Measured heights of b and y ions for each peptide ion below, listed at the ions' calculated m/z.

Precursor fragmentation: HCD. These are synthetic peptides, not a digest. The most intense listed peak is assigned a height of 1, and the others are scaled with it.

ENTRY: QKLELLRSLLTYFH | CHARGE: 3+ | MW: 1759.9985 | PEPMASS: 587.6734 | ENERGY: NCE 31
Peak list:
(156.08,1.00) (y1)
(257.16,0.04) (b2)
(303.15,0.21) (y2)
(370.24,0.02) (b3)
(441.28,0.01) (b7^2+)
(466.21,0.06) (y3)
(484.80,0.01) (b8^2+)
(499.29,0.01) (b4)
(518.78,0.01) (y8^2+)
(541.34,0.04) (b9^2+)
(567.26,0.06) (y4)
(597.88,0.04) (b10^2+)
(612.37,0.01) (b5)
(631.87,0.06) (y10^2+)
(648.41,0.13) (b11^2+)
(680.34,0.03) (y5)
(696.39,0.15) (y11^2+)
(729.94,0.17) (b12^2+)
(752.93,0.50) (y12^2+)
(803.47,0.08) (b13^2+)
(880.46,0.02) (y7)
(1458.87,0.02) (b12)

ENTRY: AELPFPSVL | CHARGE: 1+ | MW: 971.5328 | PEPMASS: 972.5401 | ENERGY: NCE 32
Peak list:
(132.10,0.01) (y1)
(201.09,0.17) (b2)
(231.17,0.17) (y2)
(314.17,0.10) (b3)
(318.20,0.05) (y3)
(415.26,1.00) (y4)
(558.29,0.04) (b5)
(562.32,0.10) (y5)
(659.38,0.16) (y6)
(772.46,0.05) (y7)

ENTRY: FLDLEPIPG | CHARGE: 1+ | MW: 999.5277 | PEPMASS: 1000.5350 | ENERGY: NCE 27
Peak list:
(173.09,1.00) (y2)
(261.16,0.04) (b2)
(376.19,0.36) (b3)
(383.23,0.32) (y4)
(489.27,0.17) (b4)
(512.27,0.06) (y5)
(618.31,0.52) (b5)
(715.37,0.37) (b6)
(828.45,0.47) (b7)

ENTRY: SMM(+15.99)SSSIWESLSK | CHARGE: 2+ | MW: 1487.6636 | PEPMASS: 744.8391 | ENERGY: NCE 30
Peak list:
(147.11,0.18) (y1)
(219.08,0.30) (b2)
(234.14,0.30) (y2)
(347.23,0.08) (y3)
(366.12,0.25) (b3)
(434.26,0.43) (y4)
(563.30,0.39) (y5)
(635.80,0.08) (y11^2+)
(701.32,0.04) (y12^2+)
(749.38,0.85) (y6)
(862.47,0.23) (y7)
(949.50,0.58) (y8)
(1036.53,0.63) (y9)
(1123.56,1.00) (y10)
(1270.60,0.34) (y11)

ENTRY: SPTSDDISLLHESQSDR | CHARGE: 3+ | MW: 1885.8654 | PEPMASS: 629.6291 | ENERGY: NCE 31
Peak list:
(175.12,0.29) (y1)
(185.09,0.49) (b2)
(286.14,0.11) (b3)
(290.15,0.02) (y2)
(373.17,0.01) (b4)
(377.18,0.09) (y3)
(429.69,0.55) (y7^2+)
(486.23,0.19) (y8^2+)
(488.20,0.04) (b5)
(505.24,0.09) (y4)
(542.77,0.11) (y9^2+)
(583.79,0.02) (b11^2+)
(586.29,0.47) (y10^2+)
(592.27,0.48) (y5)
(603.23,0.04) (b6)
(642.83,0.30) (y11^2+)
(648.31,0.02) (b12^2+)
(700.34,0.30) (y12^2+)
(721.31,0.72) (y6)
(757.86,0.41) (y13^2+)
(801.37,0.88) (y14^2+)
(803.34,0.02) (b8)
(851.90,0.79) (y15^2+)
(856.88,0.12) (b16^2+)
(858.37,1.00) (y7)
(900.42,0.04) (y16^2+)
(916.43,0.02) (b9)
(971.45,0.43) (y8)
(1029.51,0.02) (b10)
(1084.54,0.14) (y9)
(1171.57,0.33) (y10)
(1284.65,0.03) (y11)
(1399.68,0.02) (y12)
(1514.71,0.01) (y13)

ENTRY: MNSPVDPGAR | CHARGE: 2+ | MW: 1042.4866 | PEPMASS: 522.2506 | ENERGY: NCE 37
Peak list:
(175.12,0.05) (y1)
(246.09,0.14) (b2)
(333.12,0.04) (b3)
(356.19,0.08) (y7^2+)
(400.23,1.00) (y4)
(515.26,0.07) (y5)
(614.33,0.05) (y6)
(711.38,0.12) (y7)
(798.41,0.07) (y8)
(912.45,0.02) (y9)

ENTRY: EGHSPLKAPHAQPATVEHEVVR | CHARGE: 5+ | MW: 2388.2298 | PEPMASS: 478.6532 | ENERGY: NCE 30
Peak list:
(175.12,0.16) (y1)
(274.19,0.07) (y2)
(320.18,0.27) (y5^2+)
(324.13,0.08) (b3)
(373.26,0.24) (y3)
(375.86,0.22) (b11^3+)
(379.54,0.24) (y10^3+)
(384.70,0.07) (y6^2+)
(411.16,0.12) (b4)
(434.24,0.10) (y7^2+)
(484.76,0.37) (y8^2+)
(491.59,0.19) (y13^3+)
(502.30,0.46) (y4)
(520.28,0.25) (y9^2+)
(523.94,0.14) (y14^3+)
(547.62,0.07) (y15^3+)
(563.29,0.07) (b11^2+)
(568.81,1.00) (y10^2+)
(590.32,0.07) (y16^3+)
(621.30,0.03) (b6)
(627.32,0.06) (b12^2+)
(639.36,0.39) (y5)
(660.37,0.03) (y18^3+)
(668.35,0.03) (y12^2+)
(736.88,0.03) (y13^2+)
(768.40,0.41) (y6)
(785.41,0.05) (y14^2+)
(867.47,0.15) (y7)
(968.52,0.17) (y8)
(1039.55,0.07) (y9)
(1136.61,0.08) (y10)

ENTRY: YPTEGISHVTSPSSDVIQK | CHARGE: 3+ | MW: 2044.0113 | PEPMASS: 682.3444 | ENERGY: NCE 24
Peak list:
(147.11,0.32) (y1)
(261.12,0.27) (b2)
(275.17,0.18) (y2)
(437.24,0.32) (y8^2+)
(443.21,0.64) (b8^2+)
(480.75,0.18) (y9^2+)
(487.32,0.09) (y4)
(492.74,0.73) (b9^2+)
(543.27,0.41) (b10^2+)
(586.78,0.32) (b11^2+)
(635.31,0.09) (b12^2+)
(649.34,0.09) (y12^2+)
(661.32,0.05) (b6)
(678.83,0.09) (b13^2+)
(692.86,0.14) (y13^2+)
(722.34,0.09) (b14^2+)
(748.35,0.18) (b7)
(776.41,0.14) (y7)
(777.91,0.27) (y15^2+)
(779.85,0.32) (b15^2+)
(829.39,0.14) (b16^2+)
(842.43,0.18) (y16^2+)
(873.47,0.91) (y8)
(885.41,0.32) (b8)
(885.93,0.09) (b17^2+)
(892.95,1.00) (y17^2+)
(941.48,0.41) (y18^2+)
(960.50,0.50) (y9)
(1061.55,0.86) (y10)
(1085.53,0.09) (b10)
(1160.62,0.09) (y11)
(1172.56,0.09) (b11)

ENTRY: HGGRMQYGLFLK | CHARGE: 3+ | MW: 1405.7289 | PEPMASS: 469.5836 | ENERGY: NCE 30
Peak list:
(147.11,0.31) (y1)
(195.09,0.04) (b2)
(260.20,0.10) (y2)
(334.16,0.02) (b6^2+)
(407.27,0.03) (y3)
(415.69,0.03) (b7^2+)
(444.20,0.42) (b8^2+)
(500.74,1.00) (b9^2+)
(539.25,0.01) (b5)
(574.28,0.48) (b10^2+)
(577.37,0.03) (y5)
(606.83,0.03) (y10^2+)
(630.82,0.05) (b11^2+)
(635.34,0.28) (y11^2+)
(667.31,0.01) (b6)
(740.43,0.02) (y6)
(887.39,0.08) (b8)
(1000.48,0.18) (b9)
(1147.55,0.07) (b10)

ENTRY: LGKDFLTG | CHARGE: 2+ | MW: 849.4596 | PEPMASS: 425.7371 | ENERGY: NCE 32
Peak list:
(171.11,0.05) (b2)
(177.09,1.00) (y2)
(290.17,0.01) (y3)
(299.21,0.08) (b3)
(388.22,0.04) (b7^2+)
(414.23,0.29) (b4)
(561.30,0.54) (b5)
(674.39,0.44) (b6)
(680.36,0.05) (y6)
(737.38,0.19) (y7)